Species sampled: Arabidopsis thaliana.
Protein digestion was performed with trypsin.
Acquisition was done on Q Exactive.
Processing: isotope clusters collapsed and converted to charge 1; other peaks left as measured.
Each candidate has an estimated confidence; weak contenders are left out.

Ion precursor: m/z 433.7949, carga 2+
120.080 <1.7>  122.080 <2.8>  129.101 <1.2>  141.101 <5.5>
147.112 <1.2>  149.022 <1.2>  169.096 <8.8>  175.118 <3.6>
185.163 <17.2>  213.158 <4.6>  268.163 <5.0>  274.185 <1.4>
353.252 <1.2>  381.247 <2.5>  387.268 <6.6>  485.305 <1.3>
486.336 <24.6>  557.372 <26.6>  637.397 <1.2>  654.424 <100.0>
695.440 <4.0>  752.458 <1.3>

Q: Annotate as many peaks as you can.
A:
  175.118 y1
  274.185 y2
  387.268 y3
  486.336 y4
  557.372 y5
  654.424 y6
  213.158 b2
  381.247 b4
  637.397 y6-NH3
  185.163 a2
  353.252 a4
  141.101 internal-PA-CO
  169.096 internal-PA
  268.163 internal-PAV

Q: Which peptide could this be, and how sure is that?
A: VLPAVIVR - very strong, 99%

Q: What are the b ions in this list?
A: b2 and b4.